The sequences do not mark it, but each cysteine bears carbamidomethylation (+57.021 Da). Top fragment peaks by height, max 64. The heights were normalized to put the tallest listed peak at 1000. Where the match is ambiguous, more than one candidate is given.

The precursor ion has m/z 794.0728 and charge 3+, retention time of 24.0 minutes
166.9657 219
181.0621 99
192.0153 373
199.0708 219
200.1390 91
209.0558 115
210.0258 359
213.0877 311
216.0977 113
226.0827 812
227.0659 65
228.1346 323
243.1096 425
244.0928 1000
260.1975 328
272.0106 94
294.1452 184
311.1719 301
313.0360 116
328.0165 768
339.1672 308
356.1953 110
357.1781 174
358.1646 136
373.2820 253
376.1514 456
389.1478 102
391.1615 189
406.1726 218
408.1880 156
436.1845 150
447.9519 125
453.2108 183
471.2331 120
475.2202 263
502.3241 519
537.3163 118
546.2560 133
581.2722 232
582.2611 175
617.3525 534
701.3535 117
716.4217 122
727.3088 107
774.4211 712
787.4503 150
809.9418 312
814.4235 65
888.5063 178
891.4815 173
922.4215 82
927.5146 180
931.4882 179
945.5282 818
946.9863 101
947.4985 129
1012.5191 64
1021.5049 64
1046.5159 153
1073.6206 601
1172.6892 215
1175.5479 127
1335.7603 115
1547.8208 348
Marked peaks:
244.0928,b2
945.5282,y9
226.0827,b2-H2O
774.4211,y14 2+
1073.6206,y10
617.3525,y5
502.3241,y4
376.1514,int PDY
243.1096,int NQ
1547.8208,y14
260.1975,y2
228.1346,int NL
809.9418,y15 2+
213.0877,int PD
339.1672,b3-H2O
475.2202,int PDYV
373.2820,y3
581.2722,b5-H2O
406.1726,int NQY
1172.6892,y11
453.2108,b4-H2O
927.5146,y9-H2O
888.5063,y8
582.2611,b5-NH3
357.1781,b3
891.4815,y16 2+
787.4503,y7
358.1646,int N[Deamidated]EL
716.4217,y6
537.3163,y10 2+
1335.7603,y12
216.0977,a2
356.1953,int LNQ
946.9863,y17-NH3 2+
200.1390,int NL-CO
227.0659,b2-NH3
1012.5191,y18 2+
Top candidate: ENLNQYAPDYVKGTAVN[Deamidated]ELIK
ID confidence: 99%
PTMs: deamidation on N17 | Formula: C106H166N26O36 | Calculated monoisotopic mass: 2379.1958 Da | Mass error: +0.3 ppm | Explained intensity: 70% | Cleavages seen: 16 of 20 | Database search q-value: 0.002 | Order not fixed by the main ion series: E1-N2, N4-Q5, P8-D9, I20-K21

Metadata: Peptides were produced with trypsin as the protease. Spectra from Q Exactive HF, fragmentation method HCD.